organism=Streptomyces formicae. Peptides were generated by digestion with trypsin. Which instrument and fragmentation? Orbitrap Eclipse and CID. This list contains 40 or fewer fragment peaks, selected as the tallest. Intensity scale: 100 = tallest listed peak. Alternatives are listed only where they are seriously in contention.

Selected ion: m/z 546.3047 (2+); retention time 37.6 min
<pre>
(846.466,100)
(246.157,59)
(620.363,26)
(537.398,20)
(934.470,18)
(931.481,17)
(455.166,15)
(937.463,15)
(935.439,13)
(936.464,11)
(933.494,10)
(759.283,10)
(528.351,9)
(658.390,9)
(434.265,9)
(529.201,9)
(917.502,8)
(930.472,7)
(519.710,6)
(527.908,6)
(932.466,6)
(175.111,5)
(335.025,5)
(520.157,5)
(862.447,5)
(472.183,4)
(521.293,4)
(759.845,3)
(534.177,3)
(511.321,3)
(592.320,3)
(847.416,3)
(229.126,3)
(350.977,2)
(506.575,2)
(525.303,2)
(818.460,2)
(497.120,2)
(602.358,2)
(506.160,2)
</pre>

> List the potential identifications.
1) (tmtpro)-ESVPEAR: confident

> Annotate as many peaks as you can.
846.466 [b5]; 246.157 [y2]; 620.363 [b3]; 434.265 [b1]; 917.502 [b6]; 521.293 [b2]; 229.126 [y2-NH3]; 818.460 [a5]; 602.358 [b3-H2O]

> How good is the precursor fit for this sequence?
Taking 546.3044 as the calculated m/z, the error equals +0.5 ppm.

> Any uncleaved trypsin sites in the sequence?
Missed sites: 0.

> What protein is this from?
VWFA domain-containing protein (KY5_4166c, A0A291QCI0), residues 17 to 23.